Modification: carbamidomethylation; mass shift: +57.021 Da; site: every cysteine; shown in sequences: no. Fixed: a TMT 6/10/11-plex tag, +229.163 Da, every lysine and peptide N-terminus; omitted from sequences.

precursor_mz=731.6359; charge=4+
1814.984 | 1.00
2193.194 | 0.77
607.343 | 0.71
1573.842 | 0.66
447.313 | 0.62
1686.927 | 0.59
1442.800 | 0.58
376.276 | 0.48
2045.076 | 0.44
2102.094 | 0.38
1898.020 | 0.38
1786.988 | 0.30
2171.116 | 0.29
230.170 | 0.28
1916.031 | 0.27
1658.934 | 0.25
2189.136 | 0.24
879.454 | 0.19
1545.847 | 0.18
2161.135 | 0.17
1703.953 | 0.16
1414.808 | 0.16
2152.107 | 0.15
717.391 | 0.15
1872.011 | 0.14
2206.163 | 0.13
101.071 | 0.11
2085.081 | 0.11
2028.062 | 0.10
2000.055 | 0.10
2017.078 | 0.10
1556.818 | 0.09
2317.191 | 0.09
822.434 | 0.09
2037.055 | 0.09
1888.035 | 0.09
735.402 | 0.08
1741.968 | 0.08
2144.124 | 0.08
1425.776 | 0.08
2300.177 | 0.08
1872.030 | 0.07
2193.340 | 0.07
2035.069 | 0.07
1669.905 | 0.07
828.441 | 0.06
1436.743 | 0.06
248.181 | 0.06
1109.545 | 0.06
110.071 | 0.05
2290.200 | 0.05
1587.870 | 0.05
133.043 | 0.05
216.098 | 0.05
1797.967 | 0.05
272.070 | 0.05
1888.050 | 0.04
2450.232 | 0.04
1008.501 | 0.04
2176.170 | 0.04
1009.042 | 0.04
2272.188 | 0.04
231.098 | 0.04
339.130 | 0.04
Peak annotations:
  376.28 y1 +K
  447.31 y2 +A
  607.34 y3 +C
  735.40 y4 +Q
  822.43 y5 +S
  879.45 y6 +G
  1008.50 y7 +E
  1109.55 y8 +T
  828.44 b5
  1442.80 b8 +KQE
  1573.84 b9 +M
  1686.93 b10 +L
  1814.98 b11 +Q
  1916.03 b12 +T
  2045.08 b13 +E
  2102.09 b14 +G
  2189.14 b15 +S
  2317.19 b16 +Q
  717.39 y4-18
  1425.78 b8-17
  1556.82 b9-17
  1669.91 b10-17
  1797.97 b11-17
  1898.02 b12-18
  2028.06 b13-17
  2085.08 b14-17
  2171.12 b15-18
  2300.18 b16-17
  1414.81 a8
  1545.85 a9
  1658.93 a10
  1786.99 a11
  1888.04 a12
  2017.08 a13
  2161.14 a15
  216.10 int(SQ)
  231.10 int(TE)
  101.07 Q immonium
  133.04 C(cam) immonium
  230.17 cleaved tag
First choice: RSPEEKQEMLQTEGSQCAK, 0.99
PTMs: only the fixed ones
Precursor mass error: -0.1 ppm
Matched intensity: 80%
Bond coverage: 12 of 18
Protein match: V-type proton ATPase subunit H (ATP6V1H, Q9UI12)
Observed mass: 2922.514 Da

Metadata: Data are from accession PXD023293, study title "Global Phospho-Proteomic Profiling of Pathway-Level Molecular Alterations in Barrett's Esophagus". Sample species: Homo sapiens. Pilot study mapping proteome and phosphoproteome changes in Barrett's esophagus lesions versus paired adjacent normal squamous tissue and biopsies from non-Barrett's patients. Two cohorts of ten biopsies each (discovery, deeply fractionated; validation, shallow) were TMT-multiplexed, with phosphopeptide enrichment. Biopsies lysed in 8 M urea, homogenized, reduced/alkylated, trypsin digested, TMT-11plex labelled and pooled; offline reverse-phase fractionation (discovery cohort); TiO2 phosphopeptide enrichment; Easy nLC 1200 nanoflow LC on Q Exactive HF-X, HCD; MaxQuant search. Sample details: material: esophageal biopsy; multiplexed: Barrett's esophagus, paired adjacent normal and non-Barrett's control biopsies. Protease: trypsin. The measurements were made on Q Exactive HF-X. Note that fragments of known charge are reported as if singly charged.